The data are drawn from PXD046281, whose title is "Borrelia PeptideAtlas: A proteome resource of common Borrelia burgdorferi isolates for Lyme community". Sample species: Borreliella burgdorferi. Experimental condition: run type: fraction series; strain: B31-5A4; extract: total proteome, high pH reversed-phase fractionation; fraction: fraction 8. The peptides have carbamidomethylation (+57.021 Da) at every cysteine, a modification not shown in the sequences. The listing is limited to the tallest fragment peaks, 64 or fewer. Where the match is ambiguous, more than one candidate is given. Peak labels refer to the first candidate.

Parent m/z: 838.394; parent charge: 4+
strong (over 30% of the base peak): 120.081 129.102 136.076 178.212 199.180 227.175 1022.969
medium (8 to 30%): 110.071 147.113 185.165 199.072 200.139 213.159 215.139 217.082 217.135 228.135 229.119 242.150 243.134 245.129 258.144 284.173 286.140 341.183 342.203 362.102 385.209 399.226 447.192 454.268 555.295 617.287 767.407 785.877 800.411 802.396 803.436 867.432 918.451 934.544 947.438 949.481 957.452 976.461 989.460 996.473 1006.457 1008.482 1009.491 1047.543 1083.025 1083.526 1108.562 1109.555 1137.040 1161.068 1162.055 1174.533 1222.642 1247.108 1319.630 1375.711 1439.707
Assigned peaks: none made
Putative peptide: unidentified